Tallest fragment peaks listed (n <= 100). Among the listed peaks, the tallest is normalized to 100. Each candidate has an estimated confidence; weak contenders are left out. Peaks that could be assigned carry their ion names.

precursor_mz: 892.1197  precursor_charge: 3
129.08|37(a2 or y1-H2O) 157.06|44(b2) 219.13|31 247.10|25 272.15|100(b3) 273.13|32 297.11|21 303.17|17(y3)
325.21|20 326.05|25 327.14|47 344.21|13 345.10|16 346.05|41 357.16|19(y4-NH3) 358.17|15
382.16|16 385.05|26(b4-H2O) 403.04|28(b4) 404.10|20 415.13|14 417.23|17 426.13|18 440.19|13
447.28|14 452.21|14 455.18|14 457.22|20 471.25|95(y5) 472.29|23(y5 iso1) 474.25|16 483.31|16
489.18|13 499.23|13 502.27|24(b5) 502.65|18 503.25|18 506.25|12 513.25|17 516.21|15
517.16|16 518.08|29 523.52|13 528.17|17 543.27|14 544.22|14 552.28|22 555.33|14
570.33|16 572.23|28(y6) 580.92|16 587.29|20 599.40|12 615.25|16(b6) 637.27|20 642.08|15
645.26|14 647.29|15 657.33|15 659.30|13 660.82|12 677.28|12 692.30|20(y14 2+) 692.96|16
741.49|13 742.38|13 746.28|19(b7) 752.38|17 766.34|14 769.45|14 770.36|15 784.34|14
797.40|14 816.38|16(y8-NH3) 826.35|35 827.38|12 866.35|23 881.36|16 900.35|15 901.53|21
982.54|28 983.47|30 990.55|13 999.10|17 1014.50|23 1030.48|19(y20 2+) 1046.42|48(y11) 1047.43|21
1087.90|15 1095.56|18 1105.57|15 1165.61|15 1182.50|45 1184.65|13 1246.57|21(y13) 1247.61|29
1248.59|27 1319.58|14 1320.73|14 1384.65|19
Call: GVDMVLMLSTMLHSIGVGNM(ox)TPAGVK [0.99]
Chemical formula: C114H196N30O35S4
Monoisotopic mass: 2673.3362 Da
Error: +0.4 ppm
Matched intensity: 28%
Cleavages seen: 12 of 25
Protein match: ornithine cyclodeaminase (Tery_4659, Q10VU6)
Residues: 626-651
Neutral mass: 2673.337 Da
Order not fixed by the main ion series: G1-V2, L8-L12, S14-I15, G16-M20, P22-A23, G24-K26

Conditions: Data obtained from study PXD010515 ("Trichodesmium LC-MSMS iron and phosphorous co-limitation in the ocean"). Species sampled: Trichodesmium erythraeum IMS101. Sample details: strain: IMS101. Peptides were generated by digestion with trypsin. What were the spectra measured on? Orbitrap Fusion. Expect fragment mass errors of up to 0.5 m/z.